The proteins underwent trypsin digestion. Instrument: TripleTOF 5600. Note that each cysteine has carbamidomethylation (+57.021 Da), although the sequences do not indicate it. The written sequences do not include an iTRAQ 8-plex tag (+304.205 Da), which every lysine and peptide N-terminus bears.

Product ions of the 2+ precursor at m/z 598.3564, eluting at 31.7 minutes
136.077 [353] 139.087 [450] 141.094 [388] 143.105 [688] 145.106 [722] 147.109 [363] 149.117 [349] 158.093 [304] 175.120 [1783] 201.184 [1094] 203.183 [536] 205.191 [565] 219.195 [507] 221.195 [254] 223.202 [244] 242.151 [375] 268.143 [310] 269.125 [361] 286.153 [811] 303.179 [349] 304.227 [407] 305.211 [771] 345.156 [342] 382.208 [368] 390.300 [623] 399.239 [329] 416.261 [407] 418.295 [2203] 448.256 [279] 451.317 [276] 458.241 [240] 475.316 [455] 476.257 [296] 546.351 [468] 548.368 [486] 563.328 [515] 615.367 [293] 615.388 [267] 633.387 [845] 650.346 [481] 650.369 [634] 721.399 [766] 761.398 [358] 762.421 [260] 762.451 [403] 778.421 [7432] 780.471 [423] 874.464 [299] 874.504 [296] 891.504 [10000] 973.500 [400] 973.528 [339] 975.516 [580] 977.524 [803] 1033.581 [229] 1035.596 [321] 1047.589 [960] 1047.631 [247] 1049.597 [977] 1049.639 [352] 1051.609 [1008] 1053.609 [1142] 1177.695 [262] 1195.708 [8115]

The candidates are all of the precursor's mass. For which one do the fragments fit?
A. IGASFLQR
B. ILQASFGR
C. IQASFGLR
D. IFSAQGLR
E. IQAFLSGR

A; IGASFLQR.

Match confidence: near certain, 99%
Peak assignments: y1 = 175.120, y2 = 303.179, y3 = 416.261, y4 = 563.328, y5 = 650.369, y6 = 721.399, y7 = 778.421, b1 = 418.295, b2 = 475.316, b3 = 546.351, b4 = 633.387, b5 = 780.471, y1-NH3 = 158.093, y2-NH3 = 286.153, y3-NH3 = 399.239, y7-NH3 = 761.398, b4-H2O = 615.367, b5-H2O = 762.451, a1 = 390.300, precursor = 1195.708, cleaved tag = 305.211